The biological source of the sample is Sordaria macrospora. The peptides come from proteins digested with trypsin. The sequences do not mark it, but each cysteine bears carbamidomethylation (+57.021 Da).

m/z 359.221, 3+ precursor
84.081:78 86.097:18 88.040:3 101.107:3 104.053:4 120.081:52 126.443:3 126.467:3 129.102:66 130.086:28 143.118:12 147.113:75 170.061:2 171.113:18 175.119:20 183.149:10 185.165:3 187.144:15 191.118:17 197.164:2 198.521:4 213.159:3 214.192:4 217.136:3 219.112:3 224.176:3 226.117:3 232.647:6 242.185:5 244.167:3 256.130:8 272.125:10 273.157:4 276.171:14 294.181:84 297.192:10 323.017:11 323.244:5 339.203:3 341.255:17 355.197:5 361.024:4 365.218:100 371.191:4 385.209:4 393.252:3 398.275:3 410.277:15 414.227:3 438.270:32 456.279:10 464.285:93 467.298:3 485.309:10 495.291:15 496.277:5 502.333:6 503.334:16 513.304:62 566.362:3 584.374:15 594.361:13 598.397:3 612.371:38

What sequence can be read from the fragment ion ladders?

The 3+ precursor ion, m/z 359.221, has neutral mass 1074.641 Da.

y-ion ladder, read starting at the C-terminus, from H2O plus a proton (19.018):
y1 147.113: +128.095 = K
y2 294.181: +147.068 = F
y3 365.218: +71.037 = A
y4 464.285: +99.067 = V
End of the y ladder to MH+: 611.36 = unidentified residues

From the N-terminus, the b series, with one proton (1.007) as its origin:
b2 242.185: +241.178 = a gap that fits K + L/I (order open)
b3 341.255: +99.070 = V
b4 456.279: +115.024 = a mass that would fit D
b5 513.304: +57.025 = G
b6 612.371: +99.067 = V

So far the sequence reads [241.178 Da]V[115.024 Da]GVVAFK, with masses in place of the unread parts.

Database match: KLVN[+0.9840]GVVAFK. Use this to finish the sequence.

KL weighs 241.179, for the gap of 241.178.
N[+0.9840] weighs 115.027, for the gap of 115.024.
Calculated mass 1074.644 Da; observed 1074.641 Da.

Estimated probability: 98%
Peak annotations: 84.08: immonium K-NH3; 86.10: immonium L/I; 101.11: a1; 120.08: immonium F; 129.10: y1-H2O; 130.09: y1-NH3; 143.12: internal-VA-CO; 147.11: y1; 171.11: internal-VA; 185.17: internal-LV-CO; 191.12: internal-AF-CO; 213.16: internal-LV; 214.19: a2; 219.11: internal-AF; 224.18: b2-H2O; 232.65: y4^2; 242.19: b2; 272.13: internal-VN[+0.9840]G; 276.17: y2-H2O; 294.18: y2; 323.24: b3-H2O; 341.26: b3; 365.22: y3; 371.19: internal-VN[+0.9840]GV; 385.21: internal-LVN[+0.9840]G; 438.27: b4-H2O; 456.28: b4; 464.29: y4; 485.31: a5; 495.29: b5-H2O; 496.28: b5-NH3; 513.30: b5; 584.37: a6; 594.36: b6-H2O; 612.37: b6